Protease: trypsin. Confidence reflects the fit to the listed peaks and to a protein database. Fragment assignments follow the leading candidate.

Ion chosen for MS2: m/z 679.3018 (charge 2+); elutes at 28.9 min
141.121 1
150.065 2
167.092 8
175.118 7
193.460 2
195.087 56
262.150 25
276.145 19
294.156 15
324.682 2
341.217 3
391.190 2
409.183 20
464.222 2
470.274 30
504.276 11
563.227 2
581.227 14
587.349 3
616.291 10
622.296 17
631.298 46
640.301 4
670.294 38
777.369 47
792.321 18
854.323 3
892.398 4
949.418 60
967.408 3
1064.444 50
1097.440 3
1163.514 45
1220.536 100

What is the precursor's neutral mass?
The m/z less the proton mass (1.00728), all multiplied by 2, is 1356.589 Da.

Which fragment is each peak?
1220.536 [y12]; 949.418 [y9]; 195.087 [b2]; 1064.444 [y10]; 777.369 [y7]; 1163.514 [y11]; 670.294 [precursor-H2O²⁺]; 262.150 [y2]; 409.183 [b4]; 276.145 [b3-H2O]; 294.156 [b3]; 581.227 [b6]; 504.276 [y4]; 616.291 [y5-NH3]; 167.092 [a2]; 175.118 [y1]; 892.398 [y8]; 854.323 [b9]; 967.408 [b10]; 391.190 [y3]

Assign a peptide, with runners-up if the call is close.
HGVDGDGSEIESR, 0.99

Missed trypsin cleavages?
None.

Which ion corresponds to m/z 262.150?
The annotation at m/z 262.150 is y2, which stands for the last 2 residues (SR), charge 1+.

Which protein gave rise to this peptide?
4-coumarate--CoA ligase-like 2 (4CLL2, Q84P25), residues 5 to 17; number of other genes with the same peptide: 2.